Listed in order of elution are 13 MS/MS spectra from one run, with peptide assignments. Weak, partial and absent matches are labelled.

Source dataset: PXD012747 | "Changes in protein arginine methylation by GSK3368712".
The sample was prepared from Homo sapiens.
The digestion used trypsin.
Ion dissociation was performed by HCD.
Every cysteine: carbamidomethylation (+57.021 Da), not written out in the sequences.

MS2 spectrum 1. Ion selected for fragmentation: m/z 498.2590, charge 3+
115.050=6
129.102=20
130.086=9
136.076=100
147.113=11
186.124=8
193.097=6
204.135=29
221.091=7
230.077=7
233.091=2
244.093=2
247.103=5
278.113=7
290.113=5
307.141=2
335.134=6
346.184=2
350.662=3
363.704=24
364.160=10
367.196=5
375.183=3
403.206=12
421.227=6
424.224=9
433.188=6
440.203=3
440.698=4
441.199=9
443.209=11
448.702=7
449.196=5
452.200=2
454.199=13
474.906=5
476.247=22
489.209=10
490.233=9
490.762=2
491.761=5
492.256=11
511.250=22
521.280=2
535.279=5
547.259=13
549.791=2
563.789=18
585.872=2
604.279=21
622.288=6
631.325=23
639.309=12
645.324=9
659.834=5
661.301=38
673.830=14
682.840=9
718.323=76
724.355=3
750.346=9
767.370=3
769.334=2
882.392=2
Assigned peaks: 147.113 -> y1 | 204.135 -> y2 | 367.196 -> y3 | 424.224 -> y4 | 511.250 -> y5 | 639.309 -> y6 | 767.370 -> y7 | 882.392 -> y8 | 363.704 -> b7²⁺ | 491.761 -> b9²⁺ | 535.279 -> b10²⁺ | 563.789 -> b11²⁺ | 645.324 -> b12²⁺ | 673.830 -> b13²⁺ | 129.102 -> y1-H2O | 130.086 -> y1-NH3 | 186.124 -> y2-H2O | 622.288 -> y6-NH3 | 750.346 -> y7-NH3 | 375.183 -> y7-H2O²⁺ | 433.188 -> y8-NH3²⁺ | 492.256 -> precursor-H2O³⁺ | 115.050 -> internal-GG | 193.097 -> internal-GY-CO | 221.091 -> internal-GY | 230.077 -> internal-GGD | 244.093 -> internal-DQ | 278.113 -> internal-GYG | 136.076 -> immonium Y
Ranking:
1. AR(me2)GR(me2)GGDQQSGYGK (80%)

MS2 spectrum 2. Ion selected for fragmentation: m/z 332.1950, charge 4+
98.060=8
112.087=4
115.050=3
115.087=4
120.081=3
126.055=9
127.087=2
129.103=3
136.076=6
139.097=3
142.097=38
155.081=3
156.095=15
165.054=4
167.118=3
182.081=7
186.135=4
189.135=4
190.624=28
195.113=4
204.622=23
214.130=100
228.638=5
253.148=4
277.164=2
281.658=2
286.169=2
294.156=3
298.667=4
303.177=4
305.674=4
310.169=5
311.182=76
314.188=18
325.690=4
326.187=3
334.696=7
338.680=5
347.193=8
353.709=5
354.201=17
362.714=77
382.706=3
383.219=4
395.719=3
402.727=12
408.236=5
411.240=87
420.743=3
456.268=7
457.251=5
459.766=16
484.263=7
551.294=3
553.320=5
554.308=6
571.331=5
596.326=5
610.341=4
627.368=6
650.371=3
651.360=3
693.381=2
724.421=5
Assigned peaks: 189.135 -> y1 | 303.177 -> y3 | 627.368 -> y6 | 314.188 -> y6²⁺ | 724.421 -> y7 | 362.714 -> y7²⁺ | 411.240 -> y8²⁺ | 459.766 -> y9²⁺ | 214.130 -> b2 | 311.182 -> b3 | 156.095 -> b3²⁺ | 408.236 -> b4 | 204.622 -> b4²⁺ | 253.148 -> b5²⁺ | 456.268 -> y4-NH3 | 228.638 -> y4-NH3²⁺ | 610.341 -> y6-NH3 | 305.674 -> y6-NH3²⁺ | 354.201 -> y7-NH3²⁺ | 402.727 -> y8-NH3²⁺ | 294.156 -> b3-NH3 | 186.135 -> a2 | 115.050 -> internal-GG | 127.087 -> internal-GP-CO | 155.081 -> internal-GP | 167.118 -> internal-PP-CO | 195.113 -> internal-PP | 112.087 -> immonium R-NH3
Ranking:
1. RGPPPPPPGR(me)GGR(me) (90%)
Mods: methylation on R10 and methylation on R13; Calculated mass: 1324.7476 Da; Bond coverage: 8 of 12

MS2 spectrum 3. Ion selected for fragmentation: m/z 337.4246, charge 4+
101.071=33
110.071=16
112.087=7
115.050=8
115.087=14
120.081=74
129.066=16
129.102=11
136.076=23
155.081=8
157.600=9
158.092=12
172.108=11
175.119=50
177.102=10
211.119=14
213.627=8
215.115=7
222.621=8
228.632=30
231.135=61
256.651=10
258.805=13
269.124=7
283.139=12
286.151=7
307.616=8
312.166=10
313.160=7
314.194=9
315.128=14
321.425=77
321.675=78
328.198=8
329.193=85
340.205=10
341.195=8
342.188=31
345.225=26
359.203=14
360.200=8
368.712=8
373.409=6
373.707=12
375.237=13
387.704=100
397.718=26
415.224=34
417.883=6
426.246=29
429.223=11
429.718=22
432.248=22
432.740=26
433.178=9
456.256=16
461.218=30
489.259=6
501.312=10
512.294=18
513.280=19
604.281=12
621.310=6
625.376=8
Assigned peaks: 175.119 -> y1 | 329.193 -> y3 | 426.246 -> y4 | 213.627 -> y4²⁺ | 429.718 -> y7²⁺ | 342.188 -> b4 | 489.259 -> b5 | 604.281 -> b6 | 387.704 -> b7²⁺ | 258.805 -> b7³⁺ | 461.218 -> b8²⁺ | 158.092 -> y1-NH3 | 215.115 -> y2-NH3 | 312.166 -> y3-NH3 | 397.718 -> y7-CH4SO²⁺ | 211.119 -> b2-NH3 | 314.194 -> a4 | 321.425 -> precursor-CH4SO⁴⁺ | 112.087 -> immonium R-NH3 | 120.081 -> immonium F | 321.675 -> precursor-CH4SO⁴⁺ iso1
Ranking:
1. GR(me)GGFDR(me)M(ox)PPGR (85%)
Mods: methylation on R2, methylation on R7 and oxidation on M8; Calculated mass: 1345.6673 Da; Bond coverage: 7 of 11

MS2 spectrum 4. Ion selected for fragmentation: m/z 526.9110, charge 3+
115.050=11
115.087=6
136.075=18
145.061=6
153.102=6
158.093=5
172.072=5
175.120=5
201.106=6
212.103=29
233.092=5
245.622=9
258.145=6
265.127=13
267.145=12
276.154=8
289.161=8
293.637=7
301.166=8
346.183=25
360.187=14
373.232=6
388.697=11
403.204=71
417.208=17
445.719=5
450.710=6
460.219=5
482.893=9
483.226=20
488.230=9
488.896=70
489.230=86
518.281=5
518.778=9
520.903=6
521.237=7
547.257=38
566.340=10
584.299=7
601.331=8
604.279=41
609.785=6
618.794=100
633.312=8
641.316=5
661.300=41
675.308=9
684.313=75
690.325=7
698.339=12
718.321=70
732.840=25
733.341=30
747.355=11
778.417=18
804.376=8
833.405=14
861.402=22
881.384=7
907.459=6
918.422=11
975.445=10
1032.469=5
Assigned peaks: 175.120 -> y1 | 289.161 -> y3 | 346.183 -> y4 | 403.204 -> y5 | 245.622 -> y6²⁺ | 547.257 -> y7 | 604.279 -> y8 | 661.300 -> y9 | 718.321 -> y10 | 881.384 -> y11 | 618.794 -> y15²⁺ | 684.313 -> y16²⁺ | 732.840 -> y17²⁺ | 488.896 -> y17³⁺ | 115.050 -> b2 | 212.103 -> b3 | 584.299 -> b6 | 641.316 -> b7 | 698.339 -> b8 | 861.402 -> b9 | 918.422 -> b10 | 975.445 -> b11 | 488.230 -> b11²⁺ | 1032.469 -> b12 | 158.093 -> y1-NH3 | 265.127 -> y7-H2O²⁺ | 293.637 -> y8-H2O²⁺ | 609.785 -> y15-H2O²⁺ | 675.308 -> y16-H2O²⁺ | 450.710 -> b10-H2O²⁺ | 833.405 -> a9 | 520.903 -> precursor-H2O³⁺ | 521.237 -> precursor-NH3³⁺ | 145.061 -> internal-GS | 172.072 -> internal-GGG | 136.075 -> immonium Y | 489.230 -> y17³⁺ iso1 | 733.341 -> y17²⁺ iso1
Ranking:
1. GGPMGR(me2)GGYGGGGSGGGGR (85%)
Mods: dimethylation on R6; Calculated mass: 1577.7117 Da; Bond coverage: 15 of 18

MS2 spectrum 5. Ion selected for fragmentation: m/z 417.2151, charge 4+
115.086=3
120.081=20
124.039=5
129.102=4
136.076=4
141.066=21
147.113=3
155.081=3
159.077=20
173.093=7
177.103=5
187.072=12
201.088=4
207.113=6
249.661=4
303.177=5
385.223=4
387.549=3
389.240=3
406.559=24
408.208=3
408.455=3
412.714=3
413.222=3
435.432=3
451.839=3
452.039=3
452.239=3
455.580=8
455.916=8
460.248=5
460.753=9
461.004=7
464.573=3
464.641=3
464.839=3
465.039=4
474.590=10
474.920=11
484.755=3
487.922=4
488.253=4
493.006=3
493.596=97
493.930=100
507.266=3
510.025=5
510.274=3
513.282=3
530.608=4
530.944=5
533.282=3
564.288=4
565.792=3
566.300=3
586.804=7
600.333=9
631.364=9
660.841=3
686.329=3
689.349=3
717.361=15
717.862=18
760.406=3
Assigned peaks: -
Ranking: no reliable match

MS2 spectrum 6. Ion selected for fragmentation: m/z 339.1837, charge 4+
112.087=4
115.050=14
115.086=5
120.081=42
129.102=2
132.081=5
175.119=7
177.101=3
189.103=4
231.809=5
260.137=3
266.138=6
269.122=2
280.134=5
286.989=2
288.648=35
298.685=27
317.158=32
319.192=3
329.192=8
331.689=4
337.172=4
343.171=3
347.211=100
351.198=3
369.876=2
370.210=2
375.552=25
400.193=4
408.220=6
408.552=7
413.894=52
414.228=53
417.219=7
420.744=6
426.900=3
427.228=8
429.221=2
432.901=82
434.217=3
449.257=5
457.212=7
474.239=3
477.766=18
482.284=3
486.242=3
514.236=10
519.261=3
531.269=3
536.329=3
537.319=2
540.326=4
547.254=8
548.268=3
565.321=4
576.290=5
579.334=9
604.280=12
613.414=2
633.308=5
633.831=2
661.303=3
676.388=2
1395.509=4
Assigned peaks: 175.119 -> y1 | 329.192 -> y3 | 298.685 -> y5²⁺ | 347.211 -> y6²⁺ | 231.809 -> y6³⁺ | 420.744 -> y7²⁺ | 449.257 -> y8²⁺ | 477.766 -> y9²⁺ | 375.552 -> y10³⁺ | 413.894 -> y11³⁺ | 432.901 -> y12³⁺ | 115.050 -> b2 | 400.193 -> b4 | 457.212 -> b5 | 514.236 -> b6 | 661.303 -> b7 | 482.284 -> y4-NH3 | 579.334 -> y5-NH3 | 676.388 -> y6-NH3 | 429.221 -> a5 | 486.242 -> a6 | 633.308 -> a7 | 343.171 -> internal-GDR(me) | 112.087 -> immonium R-NH3 | 120.081 -> immonium F | 414.228 -> y11³⁺ iso1
Ranking:
1. GGDR(me)GGFPPR(me)GPR (90%)
Mods: methylation on R4 and methylation on R10; Calculated mass: 1352.7062 Da; Bond coverage: 10 of 12

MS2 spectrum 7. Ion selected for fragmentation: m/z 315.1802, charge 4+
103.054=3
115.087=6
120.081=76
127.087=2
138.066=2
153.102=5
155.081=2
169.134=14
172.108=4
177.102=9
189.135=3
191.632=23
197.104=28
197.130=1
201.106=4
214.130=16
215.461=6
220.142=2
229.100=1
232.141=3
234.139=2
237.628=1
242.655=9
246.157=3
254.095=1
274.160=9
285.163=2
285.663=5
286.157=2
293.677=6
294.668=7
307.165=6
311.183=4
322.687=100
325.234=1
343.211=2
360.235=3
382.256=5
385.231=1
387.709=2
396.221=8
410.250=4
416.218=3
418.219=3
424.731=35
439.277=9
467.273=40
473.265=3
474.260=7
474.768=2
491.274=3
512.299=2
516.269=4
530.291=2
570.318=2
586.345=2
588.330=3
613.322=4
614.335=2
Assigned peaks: 189.135 -> y1 | 246.157 -> y2 | 274.160 -> y4²⁺ | 322.687 -> y5²⁺ | 215.461 -> y5³⁺ | 396.221 -> y6²⁺ | 424.731 -> y7²⁺ | 214.130 -> b2 | 311.183 -> b3 | 410.250 -> b4 | 467.273 -> b5 | 234.139 -> b5²⁺ | 614.335 -> b6 | 172.108 -> y1-NH3 | 530.291 -> y4-NH3 | 387.709 -> y6-NH3²⁺ | 416.218 -> y7-NH3²⁺ | 197.104 -> b2-NH3 | 382.256 -> a4 | 439.277 -> a5 | 586.345 -> a6 | 169.134 -> internal-PV-CO | 197.130 -> internal-PV | 201.106 -> internal-PM-CO | 229.100 -> internal-PM | 120.081 -> immonium F
Ranking:
1. GRPVGFPMR(me)GR(me) (80%)

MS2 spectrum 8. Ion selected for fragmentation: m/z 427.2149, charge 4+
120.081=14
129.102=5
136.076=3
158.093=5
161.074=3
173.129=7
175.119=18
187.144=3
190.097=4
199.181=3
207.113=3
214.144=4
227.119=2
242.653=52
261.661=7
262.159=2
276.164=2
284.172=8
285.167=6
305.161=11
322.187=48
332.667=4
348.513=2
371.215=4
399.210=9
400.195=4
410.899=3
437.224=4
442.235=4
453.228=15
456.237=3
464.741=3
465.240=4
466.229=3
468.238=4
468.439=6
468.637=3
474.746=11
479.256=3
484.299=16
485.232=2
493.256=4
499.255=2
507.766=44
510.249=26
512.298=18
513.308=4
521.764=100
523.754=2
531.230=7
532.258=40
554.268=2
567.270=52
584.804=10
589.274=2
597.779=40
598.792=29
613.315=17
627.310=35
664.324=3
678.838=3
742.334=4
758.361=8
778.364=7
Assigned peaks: 175.119 -> y1 | 322.187 -> y2 | 453.228 -> y3 | 227.119 -> y3²⁺ | 510.249 -> y4 | 567.270 -> y5 | 664.324 -> y6 | 332.667 -> y6²⁺ | 778.364 -> y8 | 474.746 -> y9²⁺ | 532.258 -> y10²⁺ | 597.779 -> y11²⁺ | 285.167 -> b3 | 399.210 -> b5 | 512.298 -> b6 | 758.361 -> b8 | 464.741 -> b9²⁺ | 493.256 -> b10²⁺ | 521.764 -> b11²⁺ | 627.310 -> b14²⁺ | 158.093 -> y1-NH3 | 305.161 -> y2-NH3 | 466.229 -> y9-NH3²⁺ | 371.215 -> a5 | 484.299 -> a6 | 400.195 -> internal-DR(me)GG | 120.081 -> immonium F | 465.240 -> b9²⁺ iso1
Ranking:
1. GGR(me)GGLMDR(me)GGPGGMFR (85%)
Mods: methylation on R3 and methylation on R9; Calculated mass: 1704.8301 Da; Bond coverage: 13 of 16

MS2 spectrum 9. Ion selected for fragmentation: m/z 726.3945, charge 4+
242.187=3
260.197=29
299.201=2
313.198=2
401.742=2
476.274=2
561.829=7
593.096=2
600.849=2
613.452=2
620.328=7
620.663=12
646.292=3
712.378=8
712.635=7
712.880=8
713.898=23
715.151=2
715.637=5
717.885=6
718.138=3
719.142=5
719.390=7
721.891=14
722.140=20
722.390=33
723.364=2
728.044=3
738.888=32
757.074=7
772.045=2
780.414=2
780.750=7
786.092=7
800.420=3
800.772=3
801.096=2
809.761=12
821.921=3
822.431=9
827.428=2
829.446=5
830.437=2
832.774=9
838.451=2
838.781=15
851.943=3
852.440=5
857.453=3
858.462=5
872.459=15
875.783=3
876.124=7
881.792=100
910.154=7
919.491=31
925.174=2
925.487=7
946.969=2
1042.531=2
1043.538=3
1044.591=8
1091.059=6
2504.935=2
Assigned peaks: 260.197 -> y2 | 476.274 -> y4 | 1044.591 -> y10 | 600.849 -> y11²⁺ | 713.898 -> y13²⁺ | 821.921 -> y15²⁺ | 857.453 -> y16²⁺ | 1042.531 -> y19²⁺ | 1091.059 -> y20²⁺ | 313.198 -> b6²⁺ | 738.888 -> b14²⁺ | 851.943 -> b16²⁺ | 620.328 -> b17³⁺ | 719.390 -> b20³⁺ | 757.074 -> b21³⁺ | 786.092 -> b22³⁺ | 809.761 -> b23³⁺ | 838.781 -> b24³⁺ | 881.792 -> b25³⁺ | 919.491 -> b26³⁺ | 242.187 -> y2-H2O | 401.742 -> b8-NH3²⁺ | 721.891 -> precursor-H2O⁴⁺ | 722.140 -> precursor-NH3⁴⁺ | 620.663 -> b17³⁺ iso1 | 722.390 -> precursor-NH3⁴⁺ iso1 | 852.440 -> b16²⁺ iso1
Ranking:
1. GLR(me2)GRGPPPSWASEPERPSILSASELK (45%)
2. GLRGR(me2)GPPPSWASEPERPSILSASELK (45%)
The doubt is over which residue is modified.

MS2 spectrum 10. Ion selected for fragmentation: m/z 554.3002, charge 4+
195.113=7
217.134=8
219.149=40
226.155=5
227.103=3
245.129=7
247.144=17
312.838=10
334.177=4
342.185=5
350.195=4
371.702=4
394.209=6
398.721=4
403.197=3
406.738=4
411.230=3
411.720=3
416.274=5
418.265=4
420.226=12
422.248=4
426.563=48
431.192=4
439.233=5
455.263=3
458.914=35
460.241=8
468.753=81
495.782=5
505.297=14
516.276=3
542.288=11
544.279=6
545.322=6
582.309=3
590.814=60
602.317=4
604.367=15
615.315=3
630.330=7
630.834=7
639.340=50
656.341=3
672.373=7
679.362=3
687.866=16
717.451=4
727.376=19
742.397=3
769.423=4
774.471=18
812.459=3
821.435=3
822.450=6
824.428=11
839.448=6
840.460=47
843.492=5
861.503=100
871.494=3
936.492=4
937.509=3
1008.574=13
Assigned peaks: 416.274 -> y3 | 742.397 -> y7 | 371.702 -> y7²⁺ | 839.448 -> y8 | 420.226 -> y8²⁺ | 936.492 -> y9 | 468.753 -> y9²⁺ | 312.838 -> y9³⁺ | 542.288 -> y10²⁺ | 590.814 -> y11²⁺ | 394.209 -> y11³⁺ | 639.340 -> y12²⁺ | 426.563 -> y12³⁺ | 687.866 -> y13²⁺ | 458.914 -> y13³⁺ | 727.376 -> b7 | 840.460 -> b8 | 937.509 -> b9 | 821.435 -> y8-H2O | 460.241 -> y9-NH3²⁺ | 630.330 -> y12-H2O²⁺ | 822.450 -> b8-H2O | 679.362 -> b13-H2O²⁺ | 195.113 -> internal-PP | 217.134 -> internal-PF-CO | 226.155 -> internal-PK | 227.103 -> internal-PE | 245.129 -> internal-PF | 431.192 -> internal-PEGF | 439.233 -> internal-PPPF | 455.263 -> internal-FLPP | 544.279 -> internal-PEGFL | 656.341 -> internal-PKPEGF | 630.834 -> y12-H2O²⁺ iso1
Ranking:
1. APKPEGFLPPPFPPPGGDR(me2)GR (35%)

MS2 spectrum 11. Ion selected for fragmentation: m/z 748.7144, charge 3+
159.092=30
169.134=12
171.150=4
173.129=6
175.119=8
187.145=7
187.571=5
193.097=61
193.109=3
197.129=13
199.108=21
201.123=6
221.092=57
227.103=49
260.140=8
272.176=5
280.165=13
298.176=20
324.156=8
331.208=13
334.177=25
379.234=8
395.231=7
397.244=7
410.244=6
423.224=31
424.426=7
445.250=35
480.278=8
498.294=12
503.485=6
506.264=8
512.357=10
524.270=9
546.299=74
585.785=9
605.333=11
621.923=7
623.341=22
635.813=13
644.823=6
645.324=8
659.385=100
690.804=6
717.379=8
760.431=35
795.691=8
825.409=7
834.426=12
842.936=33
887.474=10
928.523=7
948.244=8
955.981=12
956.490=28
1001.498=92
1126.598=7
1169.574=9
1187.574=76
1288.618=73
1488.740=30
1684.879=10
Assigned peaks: 175.119 -> y1 | 331.208 -> y3 | 445.250 -> y4 | 546.299 -> y5 | 659.385 -> y6 | 760.431 -> y7 | 1001.498 -> y10 | 1187.574 -> y11 | 1288.618 -> y12 | 644.823 -> y12²⁺ | 1488.740 -> y14 | 1684.879 -> y16 | 842.936 -> y16²⁺ | 955.981 -> y18²⁺ | 221.092 -> b2 | 334.177 -> b3 | 1169.574 -> y11-H2O | 585.785 -> y11-NH3²⁺ | 635.813 -> y12-H2O²⁺ | 834.426 -> y16-NH3²⁺ | 193.097 -> a2 | 169.134 -> internal-PV-CO | 173.129 -> internal-VT-CO | 197.129 -> internal-PV | 199.108 -> internal-PE-CO | 201.123 -> internal-VT | 227.103 -> internal-PE | 280.165 -> internal-PVT-H2O | 298.176 -> internal-PVT | 324.156 -> internal-PEP | 397.244 -> internal-PVTV | 423.224 -> internal-PEPV | 498.294 -> internal-PVTVT | 524.270 -> internal-PEPVT | 623.341 -> internal-PEPVTV | 159.092 -> immonium W | 645.324 -> y12²⁺ iso1 | 956.490 -> y18²⁺ iso1
Ranking:
1. GYLPEPVTVTWN(-nh3)SGTLTNGVR (70%)

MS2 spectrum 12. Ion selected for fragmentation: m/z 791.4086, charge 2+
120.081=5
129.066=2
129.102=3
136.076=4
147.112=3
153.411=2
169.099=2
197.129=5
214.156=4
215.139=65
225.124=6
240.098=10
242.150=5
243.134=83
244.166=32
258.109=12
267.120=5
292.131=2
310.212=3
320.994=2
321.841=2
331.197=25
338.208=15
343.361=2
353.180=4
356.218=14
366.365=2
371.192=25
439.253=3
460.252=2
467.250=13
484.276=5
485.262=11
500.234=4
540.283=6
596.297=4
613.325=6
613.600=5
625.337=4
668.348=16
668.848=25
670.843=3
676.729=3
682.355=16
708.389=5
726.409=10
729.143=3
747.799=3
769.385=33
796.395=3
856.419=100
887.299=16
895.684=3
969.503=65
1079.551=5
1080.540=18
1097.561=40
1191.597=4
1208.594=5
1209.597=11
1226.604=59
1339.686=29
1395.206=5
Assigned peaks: 147.112 -> y1 | 244.166 -> y2 | 331.197 -> y3 | 625.337 -> y5 | 682.355 -> y6 | 769.385 -> y7 | 856.419 -> y8 | 969.503 -> y9 | 1097.561 -> y10 | 1226.604 -> y11 | 1339.686 -> y12 | 243.134 -> b2 | 356.218 -> b3 | 485.262 -> b4 | 726.409 -> b6 | 129.102 -> y1-H2O | 460.252 -> y4-H2O | 1079.551 -> y10-H2O | 1080.540 -> y10-NH3 | 540.283 -> y10-H2O²⁺ | 1208.594 -> y11-H2O | 225.124 -> b2-H2O | 338.208 -> b3-H2O | 467.250 -> b4-H2O | 596.297 -> b5-NH3 | 708.389 -> b6-H2O | 215.139 -> a2 | 214.156 -> internal-QL-CO | 240.098 -> internal-EQ-H2O | 242.150 -> internal-QL | 258.109 -> internal-EQ | 292.131 -> internal-SGF | 353.180 -> internal-IEQ-H2O | 371.192 -> internal-IEQ | 484.276 -> internal-IIEQ | 120.081 -> immonium F
Ranking:
1. Q(deam)IIEQLSSGFFSPK (99%)
Mods: deamidation on Q1; Calculated mass: 1580.8086 Da; Bond coverage: 11 of 13

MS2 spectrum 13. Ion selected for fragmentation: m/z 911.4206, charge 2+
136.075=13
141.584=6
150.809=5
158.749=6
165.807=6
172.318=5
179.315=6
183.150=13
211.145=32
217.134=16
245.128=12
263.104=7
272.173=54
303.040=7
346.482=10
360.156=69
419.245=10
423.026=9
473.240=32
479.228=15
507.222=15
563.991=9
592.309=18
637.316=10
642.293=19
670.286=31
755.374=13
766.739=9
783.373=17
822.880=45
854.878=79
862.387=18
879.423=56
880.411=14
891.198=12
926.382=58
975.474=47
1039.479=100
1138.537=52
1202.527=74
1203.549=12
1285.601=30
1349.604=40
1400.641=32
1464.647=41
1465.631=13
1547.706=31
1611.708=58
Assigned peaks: 272.173 -> y2 | 419.245 -> y3 | 637.316 -> y5 | 926.382 -> y7 | 1039.479 -> y8 | 1202.527 -> y9 | 1349.604 -> y10 | 1464.647 -> y11 | 1611.708 -> y12 | 854.878 -> y13²⁺ | 211.145 -> b2 | 473.240 -> b4 | 783.373 -> b6 | 862.387 -> y7-CH4SO | 975.474 -> y8-CH4SO | 1138.537 -> y9-CH4SO | 1285.601 -> y10-CH4SO | 1400.641 -> y11-CH4SO | 1547.706 -> y12-CH4SO | 822.880 -> y13-CH4SO²⁺ | 183.150 -> a2 | 755.374 -> a6 | 879.423 -> precursor-CH4SO²⁺ | 217.134 -> internal-PF-CO | 245.128 -> internal-PF | 263.104 -> internal-FD | 360.156 -> internal-PFD | 507.222 -> internal-PFDF | 670.286 -> internal-PFDFY | 136.075 -> immonium Y
Ranking:
1. IPFDFYLCEM(ox)AFPR (99%)
Mods: oxidation on M10; Calculated mass: 1820.8266 Da; Bond coverage: 10 of 13